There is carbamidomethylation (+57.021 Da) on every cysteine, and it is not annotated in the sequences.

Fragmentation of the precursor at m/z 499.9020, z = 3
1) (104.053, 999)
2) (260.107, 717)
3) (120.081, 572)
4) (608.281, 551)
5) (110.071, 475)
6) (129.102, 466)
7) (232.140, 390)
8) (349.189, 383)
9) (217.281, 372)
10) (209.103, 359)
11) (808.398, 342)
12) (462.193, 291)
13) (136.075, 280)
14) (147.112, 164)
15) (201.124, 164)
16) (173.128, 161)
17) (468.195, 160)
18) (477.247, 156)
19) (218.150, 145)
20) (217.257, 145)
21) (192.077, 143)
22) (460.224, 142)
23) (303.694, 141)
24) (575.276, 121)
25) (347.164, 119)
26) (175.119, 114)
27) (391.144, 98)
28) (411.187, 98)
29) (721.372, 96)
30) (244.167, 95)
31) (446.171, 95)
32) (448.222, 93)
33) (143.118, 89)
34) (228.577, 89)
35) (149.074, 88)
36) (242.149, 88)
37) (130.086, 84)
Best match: MQEGIMSLMQMAK, confident
PTMs: none | Calculated monoisotopic mass: 1496.6859 Da | Intensity explained: 51% | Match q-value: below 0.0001 | Protein: Acetyl-coenzyme A carboxylase carboxyl transferase subunit beta (accD, A0AAX1K383) | Residues: 174-186 | Precursor neutral mass: 1496.684 Da
Interpreted peaks: 104.053 -> imm(M), 129.102 -> y1-H2O, 130.086 -> y1-NH3, 147.112 -> y1, 201.124 -> y2-NH3, 218.150 -> y2, 260.107 -> b2, 349.189 -> y3, 391.144 -> internal MQM, 446.171 -> b4, 460.224 -> y4-NH3, 477.247 -> y4, 608.281 -> y5, 721.372 -> y6, 808.398 -> y7

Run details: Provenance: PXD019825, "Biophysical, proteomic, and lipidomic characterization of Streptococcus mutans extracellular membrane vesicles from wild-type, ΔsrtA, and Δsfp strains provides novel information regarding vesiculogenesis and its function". The analysed material came from Streptococcus mutans serotype C. The sample: material: cytoplasmic membrane; medium: Terleckyj defined medium; genotype: srtA deletion. Digestion was done with trypsin. Spectrometer: Q Exactive HF.